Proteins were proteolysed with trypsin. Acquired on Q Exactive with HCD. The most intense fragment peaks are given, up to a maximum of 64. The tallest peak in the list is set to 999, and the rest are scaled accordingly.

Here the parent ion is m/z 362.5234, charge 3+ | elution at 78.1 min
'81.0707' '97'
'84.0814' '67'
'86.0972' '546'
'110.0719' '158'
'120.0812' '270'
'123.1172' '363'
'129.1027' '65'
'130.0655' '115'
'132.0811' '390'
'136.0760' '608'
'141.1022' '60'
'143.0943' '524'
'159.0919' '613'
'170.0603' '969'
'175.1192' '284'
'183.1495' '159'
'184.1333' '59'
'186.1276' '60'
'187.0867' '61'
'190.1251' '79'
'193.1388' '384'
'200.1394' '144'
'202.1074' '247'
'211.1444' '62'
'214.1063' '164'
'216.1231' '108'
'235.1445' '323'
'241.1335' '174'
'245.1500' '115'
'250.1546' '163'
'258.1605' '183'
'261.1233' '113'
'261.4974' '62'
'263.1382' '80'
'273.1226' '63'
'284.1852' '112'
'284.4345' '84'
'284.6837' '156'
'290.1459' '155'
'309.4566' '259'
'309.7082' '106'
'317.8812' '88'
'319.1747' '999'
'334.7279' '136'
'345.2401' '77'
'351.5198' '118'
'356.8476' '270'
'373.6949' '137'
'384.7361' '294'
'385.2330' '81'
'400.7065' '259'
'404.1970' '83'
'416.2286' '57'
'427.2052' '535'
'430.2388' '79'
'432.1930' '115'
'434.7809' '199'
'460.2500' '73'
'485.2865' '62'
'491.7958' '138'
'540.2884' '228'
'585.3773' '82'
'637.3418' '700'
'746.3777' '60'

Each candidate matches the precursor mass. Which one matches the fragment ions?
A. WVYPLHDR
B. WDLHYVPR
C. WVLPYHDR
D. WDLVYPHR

Best fit: A

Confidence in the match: 0.99
Marked peaks: [(319.1747, "y5(2+)"), (637.3418, "y5"), (159.0919, "imm. W"), (136.0760, "imm. Y"), (86.0972, "imm. L/I"), (427.2052, "y3"), (235.1445, "VY-CO internal"), (175.1192, "y1"), (356.8476, "p-NH3(3+)"), (400.7065, "y6(2+)"), (540.2884, "y4"), (258.1605, "a2"), (214.1063, "y3(2+)"), (183.1495, "PL-CO internal"), (110.0719, "imm. H"), (290.1459, "y2"), (261.1233, "YP internal"), (263.1382, "VY internal"), (273.1226, "y2-NH3"), (211.1444, "PL internal")]